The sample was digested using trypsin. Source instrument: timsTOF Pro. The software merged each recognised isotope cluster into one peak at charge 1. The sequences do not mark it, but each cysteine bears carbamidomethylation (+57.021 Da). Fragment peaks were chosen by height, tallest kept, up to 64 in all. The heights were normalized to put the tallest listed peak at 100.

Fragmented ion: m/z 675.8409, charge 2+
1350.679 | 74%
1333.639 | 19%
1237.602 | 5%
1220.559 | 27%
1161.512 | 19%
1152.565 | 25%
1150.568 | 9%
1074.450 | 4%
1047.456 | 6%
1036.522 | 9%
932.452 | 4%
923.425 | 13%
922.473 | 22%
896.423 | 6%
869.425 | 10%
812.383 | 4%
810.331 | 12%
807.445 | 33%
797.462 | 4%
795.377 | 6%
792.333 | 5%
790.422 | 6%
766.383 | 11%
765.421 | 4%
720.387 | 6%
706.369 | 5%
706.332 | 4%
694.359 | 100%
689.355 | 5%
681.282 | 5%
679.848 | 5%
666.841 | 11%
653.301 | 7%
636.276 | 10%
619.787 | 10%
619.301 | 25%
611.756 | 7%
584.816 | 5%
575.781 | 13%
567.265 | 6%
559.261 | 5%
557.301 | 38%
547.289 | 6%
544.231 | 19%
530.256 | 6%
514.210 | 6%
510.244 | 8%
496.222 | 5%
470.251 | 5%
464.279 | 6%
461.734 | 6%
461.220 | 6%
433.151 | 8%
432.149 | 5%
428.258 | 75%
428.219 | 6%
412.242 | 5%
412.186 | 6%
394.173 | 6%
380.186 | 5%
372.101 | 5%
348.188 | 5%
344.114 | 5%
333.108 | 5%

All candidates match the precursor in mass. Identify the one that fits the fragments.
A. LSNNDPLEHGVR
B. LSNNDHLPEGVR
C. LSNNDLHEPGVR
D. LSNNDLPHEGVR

C = LSNNDLHEPGVR.

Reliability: secure
Peaks accounted for: y6 = 694.359; y4 = 428.258; parent = 1350.679; y5 = 557.301; y7 = 807.445; y11-NH3 = 1220.559; y11++ = 619.301; y8 = 922.473; b5 = 544.231; b8 = 923.425; y10++ = 575.781; parent-H2O++ = 666.841; y10 = 1150.568; y9 = 1036.522; y9-NH3++ = 510.244; b4-NH3 = 412.186; y8++ = 461.734; y10-NH3++ = 567.265; b10-H2O++ = 530.256; y7-NH3 = 790.422; y11 = 1237.602